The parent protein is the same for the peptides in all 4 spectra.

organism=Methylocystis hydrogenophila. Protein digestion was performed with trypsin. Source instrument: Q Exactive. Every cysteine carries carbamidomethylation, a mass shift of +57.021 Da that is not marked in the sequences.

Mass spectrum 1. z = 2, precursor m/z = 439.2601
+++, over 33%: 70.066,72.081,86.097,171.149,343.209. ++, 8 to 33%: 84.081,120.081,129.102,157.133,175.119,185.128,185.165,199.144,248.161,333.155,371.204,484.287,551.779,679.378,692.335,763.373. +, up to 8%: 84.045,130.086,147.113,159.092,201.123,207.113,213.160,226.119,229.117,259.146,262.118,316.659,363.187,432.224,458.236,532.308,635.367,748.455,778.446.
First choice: VVFNAVTK
Conf.: 99%
Ion assignments:
72.081	immonium V
84.081	immonium K-NH3
120.081	immonium F
129.102	y1-H2O
130.086	y1-NH3
147.113	y1
171.149	a2
199.144	b2
201.123	y4-NH3^2
248.161	y2
333.155	internal-FNA
432.224	internal-VFNA
532.308	y5
679.378	y6
778.446	y7
Probably mixed in: LASFDPAR (2+), giving y1 175.119, b2 185.128, y3 343.209, y4 458.236, y6 692.335, y7 763.373

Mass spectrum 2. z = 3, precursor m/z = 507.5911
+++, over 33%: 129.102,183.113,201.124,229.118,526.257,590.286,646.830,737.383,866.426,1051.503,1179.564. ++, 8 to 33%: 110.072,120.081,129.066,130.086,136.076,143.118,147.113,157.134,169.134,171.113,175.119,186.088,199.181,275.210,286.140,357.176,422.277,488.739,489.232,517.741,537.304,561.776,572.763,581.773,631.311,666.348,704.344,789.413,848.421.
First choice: LDIGAGQEAEDFKK
Conf.: 99%
Ion assignments:
120.081	immonium F
129.066	internal-GA
129.102	y1-H2O
130.086	y1-NH3
143.118	internal-IG-CO
147.113	y1
171.113	internal-IG
186.088	internal-GQ
201.124	a2
229.118	b2
275.210	y2
286.140	internal-DIG
357.176	internal-DIGA
422.277	y3
488.739	y8-H2O^2
489.232	y8-NH3^2
517.741	y9-NH3^2
526.257	y9^2
537.304	y4
561.776	y10^2
581.773	y11-NH3^2
590.286	y11^2
646.830	y12^2
666.348	y5
704.344	y13^2
737.383	y6
848.421	y7-H2O
866.426	y7
1051.503	y9
1179.564	y11

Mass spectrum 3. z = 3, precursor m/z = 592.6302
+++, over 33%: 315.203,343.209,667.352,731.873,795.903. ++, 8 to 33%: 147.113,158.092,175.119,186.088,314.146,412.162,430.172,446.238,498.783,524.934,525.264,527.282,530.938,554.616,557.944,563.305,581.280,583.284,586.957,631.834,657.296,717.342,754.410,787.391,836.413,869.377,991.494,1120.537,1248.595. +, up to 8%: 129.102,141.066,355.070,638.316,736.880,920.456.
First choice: NAQEAHEAIRPTDPAR
Conf.: 99%
Ion assignments:
158.092	a2
175.119	y1
186.088	b2
314.146	b3
343.209	y3
498.783	y9^2
530.938	y14^3
554.616	y15^3
563.305	y10^2
586.957	precursor-NH3^3
631.834	y11^2
667.352	y12^2
717.342	b13^2
731.873	y13^2
787.391	y14-NH3^2
795.903	y14^2

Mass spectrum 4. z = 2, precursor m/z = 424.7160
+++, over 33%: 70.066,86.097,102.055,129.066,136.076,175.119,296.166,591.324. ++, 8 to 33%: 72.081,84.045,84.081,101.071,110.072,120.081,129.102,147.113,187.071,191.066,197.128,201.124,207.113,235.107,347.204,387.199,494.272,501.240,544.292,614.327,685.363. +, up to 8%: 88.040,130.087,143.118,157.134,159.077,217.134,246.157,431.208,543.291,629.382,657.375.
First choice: AGEPFTAR
Conf.: 99%
Ion assignments:
70.066	immonium P
84.045	immonium E-H2O
101.071	a2
102.055	immonium E
120.081	immonium F
129.066	b2
175.119	y1
246.157	y2
296.166	y5^2
347.204	y3
494.272	y4
591.324	y5

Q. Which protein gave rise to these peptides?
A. DNA topoisomerase 1 (topA, A0ABX6ELX5, Methylocystis rosea).

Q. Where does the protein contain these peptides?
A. VVFNAVTK (110-117), AGEPFTAR (203-210), LDIGAGQEAEDFKK (222-235), NAQEAHEAIRPTDPAR (345-360).

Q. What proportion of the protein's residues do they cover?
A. 46 of 973 residues, which is 5%.